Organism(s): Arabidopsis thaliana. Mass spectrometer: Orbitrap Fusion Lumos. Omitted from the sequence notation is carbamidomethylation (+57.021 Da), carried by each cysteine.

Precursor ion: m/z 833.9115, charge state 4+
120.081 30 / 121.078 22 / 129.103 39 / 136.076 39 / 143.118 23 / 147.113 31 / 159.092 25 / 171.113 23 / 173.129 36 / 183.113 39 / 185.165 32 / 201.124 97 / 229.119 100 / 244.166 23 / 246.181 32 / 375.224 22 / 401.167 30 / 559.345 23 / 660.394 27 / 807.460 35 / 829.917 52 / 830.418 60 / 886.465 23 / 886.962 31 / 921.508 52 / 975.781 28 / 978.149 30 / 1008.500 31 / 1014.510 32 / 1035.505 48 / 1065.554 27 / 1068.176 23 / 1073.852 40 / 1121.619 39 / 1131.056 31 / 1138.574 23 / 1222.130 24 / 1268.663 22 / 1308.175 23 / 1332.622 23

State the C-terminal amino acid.
That is lysine (K).

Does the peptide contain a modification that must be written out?
Yes; oxidation on M18 and oxidation on M20.

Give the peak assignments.
ion	m/z
y1 +K	147.113
y2 +V	246.181
y3 +E	375.224
y5 +AI	559.345
y6 +T	660.394
y7 +F	807.460
y8 +N	921.508
y10 +SL	1121.619
y11 +M(+15.99)	1268.663
y17^2+	1008.500
y21^2+	1222.130
y23^2+ +TA	1308.175
y26^3+ +STE	978.149
y28^3+ +GD	1035.505
y29^3+ +D	1073.852
b2 +ID	229.119
b4 +GD	401.167
y1-H2O	129.103
a2	201.124
F immonium	120.081

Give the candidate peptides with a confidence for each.
IDGDSTETANSLLHIHNM(+15.99)VM(+15.99)SLNFTAIEVK (very high)

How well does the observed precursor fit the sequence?
m/z (calc) = 833.9089; error = +3.1 ppm.

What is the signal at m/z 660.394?
m/z 660.394 is assigned as y6, that is, the last 6 residues (TAIEVK), charge 1+.